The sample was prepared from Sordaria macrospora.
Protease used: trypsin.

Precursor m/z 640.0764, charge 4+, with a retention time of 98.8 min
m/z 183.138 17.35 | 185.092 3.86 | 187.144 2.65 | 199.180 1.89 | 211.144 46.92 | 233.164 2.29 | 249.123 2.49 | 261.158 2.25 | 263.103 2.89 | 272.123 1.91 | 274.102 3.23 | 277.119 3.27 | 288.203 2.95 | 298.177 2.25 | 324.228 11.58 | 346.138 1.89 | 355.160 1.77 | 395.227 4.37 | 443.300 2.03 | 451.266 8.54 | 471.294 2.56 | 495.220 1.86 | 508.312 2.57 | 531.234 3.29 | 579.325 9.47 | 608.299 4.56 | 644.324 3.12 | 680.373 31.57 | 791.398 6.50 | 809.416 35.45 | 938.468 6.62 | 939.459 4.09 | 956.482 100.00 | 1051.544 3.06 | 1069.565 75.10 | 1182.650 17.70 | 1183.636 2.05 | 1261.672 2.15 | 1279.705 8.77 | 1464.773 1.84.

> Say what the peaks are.
y2 at 288.203, y3 at 451.266, y4 at 579.325, y5 at 680.373, y6 at 809.416, y7 at 956.482, y8 at 1069.565, y9 at 1182.650, y10 at 1279.705, b7 at 644.324, b8 at 791.398, y7-18 at 938.468, y7-17 at 939.459, internal SP at 185.092, internal PL at 211.144, internal LF-28 at 233.164, internal FE-28 at 249.123, internal LF at 261.158, internal FD at 263.103, internal GDV at 272.123, internal TGD at 274.102, internal FE at 277.119, internal SPL at 298.177, internal PLI at 324.228, internal PSPL at 395.227, internal PLIF at 471.294, internal PSPLI at 508.312

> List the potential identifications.
ASTGDVLFDTSPSPLIFETQYLR
Match probability: 99%